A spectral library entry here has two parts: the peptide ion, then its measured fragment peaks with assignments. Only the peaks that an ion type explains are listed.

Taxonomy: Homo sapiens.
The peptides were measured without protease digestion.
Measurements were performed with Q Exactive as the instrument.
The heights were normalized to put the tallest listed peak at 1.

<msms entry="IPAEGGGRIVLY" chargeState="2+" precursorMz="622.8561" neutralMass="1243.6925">
<m_z>136.076 169.098 182.081 183.149 211.145 295.166 298.140 475.773 777.464 834.483 950.536 963.528 1034.562 1131.613</m_z>
<i>0.64 0.20 0.34 0.12 0.16 0.14 0.15 0.13 0.12 0.67 0.14 0.61 1.00 0.97</i>
<ion>"immonium Y" "internal-PA" "y1" "a2" "b2" "y2" "internal-PAE" "b10^2" "y7" "y8" "b10" "y9" "y10" "y11"</ion>
</msms>
How sure: confident

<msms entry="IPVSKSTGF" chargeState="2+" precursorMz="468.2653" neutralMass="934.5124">
<m_z>120.079 166.087 169.133 183.149 197.129 211.145 216.134 223.108 284.161 315.202 402.238 402.716 411.190 499.287 539.281 600.332 608.303 626.315 707.373 725.383 822.437</m_z>
<i>0.04 0.03 0.17 0.04 0.07 0.04 0.05 0.03 0.01 0.02 0.01 0.03 0.01 0.02 0.05 0.02 0.02 0.56 0.02 0.34 1.00</i>
<ion>"immonium F" "y1" "internal-PV-CO" "a2" "internal-PV" "b2" "internal-SK" "y2" "internal-PVS" "internal-VSK" "internal-VSKS" "y8-H2O^2" "y4" "internal-PVSKS" "y5" "internal-PVSKST" "y6-H2O" "y6" "y7-H2O" "y7" "y8"</ion>
</msms>
How sure: confident

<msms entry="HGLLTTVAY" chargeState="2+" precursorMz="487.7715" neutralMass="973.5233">
<m_z>136.076 182.081 195.088 253.118 290.161 303.173 308.171 421.255 504.293 522.306 595.357 605.340 623.350 694.426 704.409 722.419 775.444 793.455</m_z>
<i>0.40 0.82 0.09 0.41 0.07 0.06 0.15 0.21 0.21 0.10 0.05 1.00 0.70 0.19 0.49 0.40 0.15 0.18</i>
<ion>"immonium Y" "y1" "b2" "y2" "b3-H2O" "b6-H2O^2" "b3" "b4" "b5-H2O" "b5" "a6" "b6-H2O" "b6" "a7" "b7-H2O" "b7" "b8-H2O" "b8"</ion>
</msms>
How sure: confident